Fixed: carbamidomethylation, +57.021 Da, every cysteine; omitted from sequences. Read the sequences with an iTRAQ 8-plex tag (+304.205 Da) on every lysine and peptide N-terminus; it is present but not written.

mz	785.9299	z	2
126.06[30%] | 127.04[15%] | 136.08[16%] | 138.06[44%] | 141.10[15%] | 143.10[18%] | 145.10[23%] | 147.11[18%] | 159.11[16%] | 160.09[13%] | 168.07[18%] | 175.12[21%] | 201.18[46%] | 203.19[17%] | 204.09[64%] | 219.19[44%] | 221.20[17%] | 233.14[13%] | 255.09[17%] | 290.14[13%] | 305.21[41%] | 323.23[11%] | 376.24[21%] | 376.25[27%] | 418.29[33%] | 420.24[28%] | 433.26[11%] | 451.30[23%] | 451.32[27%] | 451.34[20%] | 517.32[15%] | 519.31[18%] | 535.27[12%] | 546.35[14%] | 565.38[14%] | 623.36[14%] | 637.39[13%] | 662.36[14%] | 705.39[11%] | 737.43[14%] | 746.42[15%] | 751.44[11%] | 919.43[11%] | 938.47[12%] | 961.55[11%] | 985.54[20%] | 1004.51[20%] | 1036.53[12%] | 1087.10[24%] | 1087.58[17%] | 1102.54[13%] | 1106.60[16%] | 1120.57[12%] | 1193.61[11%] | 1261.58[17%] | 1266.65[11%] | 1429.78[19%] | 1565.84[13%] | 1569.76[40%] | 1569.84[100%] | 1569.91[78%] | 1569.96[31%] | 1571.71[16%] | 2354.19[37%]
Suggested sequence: DVWNMGLK (confidence 0.60); anything else (confidence 0.40)
Neutral mass: 1569.845 Da
Peaks accounted for: tag ion = 305.21, b1 = 420.24, y1 = 451.32, b2 = 519.31, b7 = 1120.57, b3 = 705.39

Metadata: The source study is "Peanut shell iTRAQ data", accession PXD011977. Organism: Arachis hypogaea. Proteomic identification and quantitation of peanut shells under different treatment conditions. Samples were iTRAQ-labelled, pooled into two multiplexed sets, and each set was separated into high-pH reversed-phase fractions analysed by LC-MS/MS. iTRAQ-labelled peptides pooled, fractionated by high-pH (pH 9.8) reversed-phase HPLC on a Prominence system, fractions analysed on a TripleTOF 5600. Recorded for this sample: run type: fraction series; material: shell; extract: high-pH reversed-phase peptide fraction; itraq channels: mixed treatment conditions. The digestion used trypsin. Run on TripleTOF 5600.